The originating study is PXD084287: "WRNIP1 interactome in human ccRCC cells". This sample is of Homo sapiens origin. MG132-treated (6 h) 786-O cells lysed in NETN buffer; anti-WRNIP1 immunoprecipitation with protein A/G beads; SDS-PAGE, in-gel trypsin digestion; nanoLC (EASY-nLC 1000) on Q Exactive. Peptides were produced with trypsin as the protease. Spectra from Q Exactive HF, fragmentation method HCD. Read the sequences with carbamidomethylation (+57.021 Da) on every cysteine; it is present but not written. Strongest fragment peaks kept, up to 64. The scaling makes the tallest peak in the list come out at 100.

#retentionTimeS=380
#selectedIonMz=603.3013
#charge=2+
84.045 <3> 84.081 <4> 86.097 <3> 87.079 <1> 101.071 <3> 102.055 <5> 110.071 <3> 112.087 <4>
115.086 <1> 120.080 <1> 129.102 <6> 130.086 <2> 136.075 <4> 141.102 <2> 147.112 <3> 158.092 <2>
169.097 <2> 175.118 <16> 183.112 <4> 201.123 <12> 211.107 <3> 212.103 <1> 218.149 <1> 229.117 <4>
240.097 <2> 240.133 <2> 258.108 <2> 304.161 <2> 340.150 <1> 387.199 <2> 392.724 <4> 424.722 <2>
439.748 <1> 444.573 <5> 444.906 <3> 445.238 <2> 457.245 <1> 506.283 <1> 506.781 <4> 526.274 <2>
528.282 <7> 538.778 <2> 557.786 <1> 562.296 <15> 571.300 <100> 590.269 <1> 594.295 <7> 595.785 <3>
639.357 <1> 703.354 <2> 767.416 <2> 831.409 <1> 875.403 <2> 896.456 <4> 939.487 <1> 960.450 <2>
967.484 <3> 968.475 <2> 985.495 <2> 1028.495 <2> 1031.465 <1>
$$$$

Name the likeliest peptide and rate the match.
EVEQLRM[Oxidation]ER
Conf.: 0.99
Next best: n/a

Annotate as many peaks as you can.
84.045 = Imm-E-18, 86.097 = Imm-L/I, 101.071 = Imm-Q, 102.055 = a1, 112.087 = Imm-R-17, 158.092 = y1-17, 175.118 = y1, 201.123 = a2, 211.107 = b2-18, 229.117 = b2, 304.161 = y2, 340.150 = b3-18, 387.199 = y3-64, 392.724 = y6-64^2+, 424.722 = y6^2+, 506.781 = y8-64^2+, 538.778 = y8^2+, 571.300 = precursor-64^2+, 590.269 = y4-17, 594.295 = precursor-18^2+, 703.354 = y5-17, 831.409 = y6-17, 960.450 = y7-17, 967.484 = b8-64